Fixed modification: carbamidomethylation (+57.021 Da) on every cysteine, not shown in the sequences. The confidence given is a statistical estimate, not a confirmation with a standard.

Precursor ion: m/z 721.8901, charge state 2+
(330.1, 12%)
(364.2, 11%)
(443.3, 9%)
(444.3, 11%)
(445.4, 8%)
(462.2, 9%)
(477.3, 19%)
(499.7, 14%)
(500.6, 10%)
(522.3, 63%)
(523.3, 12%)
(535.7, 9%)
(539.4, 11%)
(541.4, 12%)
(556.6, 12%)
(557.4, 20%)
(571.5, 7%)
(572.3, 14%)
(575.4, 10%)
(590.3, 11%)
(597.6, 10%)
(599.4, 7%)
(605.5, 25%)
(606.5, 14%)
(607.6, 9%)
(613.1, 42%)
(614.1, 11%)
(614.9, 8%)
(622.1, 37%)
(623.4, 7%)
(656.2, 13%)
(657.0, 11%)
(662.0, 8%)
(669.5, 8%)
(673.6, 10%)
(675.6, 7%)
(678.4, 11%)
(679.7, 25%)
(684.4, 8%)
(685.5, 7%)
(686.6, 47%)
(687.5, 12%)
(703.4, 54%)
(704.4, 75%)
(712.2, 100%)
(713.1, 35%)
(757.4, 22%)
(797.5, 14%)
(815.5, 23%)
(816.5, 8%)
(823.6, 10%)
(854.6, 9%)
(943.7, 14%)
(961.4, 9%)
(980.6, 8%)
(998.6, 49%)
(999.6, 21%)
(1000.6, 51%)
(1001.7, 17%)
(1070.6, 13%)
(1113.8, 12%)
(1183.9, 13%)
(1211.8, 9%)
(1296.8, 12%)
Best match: AEELGKEPSELIK, probability 50%; AEELGKEPSEIIK, probability 50%
The sequence fits with Ile and with Leu.
Precursor neutral mass: 1441.766 Da
Fragment annotation (first sequence): 686.6 is y6; 815.5 is y7; 943.7 is y8; 1000.6 is y9; 1113.8 is y10; 557.4 is y10++; 622.1 is y11++; 330.1 is b3; 443.3 is b4; 757.4 is b7; 854.6 is b8; 1070.6 is b10; 1296.8 is b12; 571.5 is y5-H2O; 669.5 is y6-NH3; 797.5 is y7-H2O; 613.1 is y11-H2O++; 687.5 is y6 13C; 816.5 is y7 13C; 1001.7 is y9 13C

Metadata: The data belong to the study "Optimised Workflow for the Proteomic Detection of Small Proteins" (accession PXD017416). The analysed material came from Bacillus subtilis subsp. subtilis str. 168. Sample conditions: strain: 168 trp+; material: cells (intracellular proteins); extract: Arg-C digest; method: LTQ Orbitrap Elite, CID. Fragmentation type: CID. Fragment m/z values are accurate only to about 0.5.